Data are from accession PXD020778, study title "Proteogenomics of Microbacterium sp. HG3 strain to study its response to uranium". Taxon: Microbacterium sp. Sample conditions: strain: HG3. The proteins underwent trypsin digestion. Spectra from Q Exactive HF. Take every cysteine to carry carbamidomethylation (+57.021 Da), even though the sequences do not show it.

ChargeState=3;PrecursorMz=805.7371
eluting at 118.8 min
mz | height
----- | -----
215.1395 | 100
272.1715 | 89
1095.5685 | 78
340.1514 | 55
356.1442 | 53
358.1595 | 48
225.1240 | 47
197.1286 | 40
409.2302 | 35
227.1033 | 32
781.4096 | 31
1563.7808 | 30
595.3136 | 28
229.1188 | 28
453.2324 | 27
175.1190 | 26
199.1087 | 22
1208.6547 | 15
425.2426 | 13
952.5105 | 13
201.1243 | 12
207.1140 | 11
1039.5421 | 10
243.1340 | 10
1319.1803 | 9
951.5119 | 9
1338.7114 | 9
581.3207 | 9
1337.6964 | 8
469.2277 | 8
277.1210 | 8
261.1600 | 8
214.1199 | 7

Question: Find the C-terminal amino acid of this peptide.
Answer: That is arginine (R).

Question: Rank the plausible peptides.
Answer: ELDLFSFPEEIGSGLSVWHPR
How sure: 0.99

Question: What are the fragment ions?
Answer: 175.1190 (y1), 272.1715 (y2), 409.2302 (y3), 595.3136 (y4), 781.4096 (y6), 951.5119 (y8), 1095.5685 (y10), 1208.6547 (y11), 1337.6964 (y12), 1563.7808 (y14), 243.1340 (b2), 358.1595 (b3), 225.1240 (b2-H2O), 340.1514 (b3-H2O), 453.2324 (b4-H2O), 215.1395 (a2), 199.1087 (internal-PE-CO), 201.1243 (internal-LS), 227.1033 (internal-PE), 229.1188 (internal-LD), 261.1600 (internal-LF), 356.1442 (internal-PEE), 469.2277 (internal-PEEI), 1338.7114 (y12 M+1)

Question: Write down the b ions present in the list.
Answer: b2 and b3.

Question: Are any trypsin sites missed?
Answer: The peptide contains none.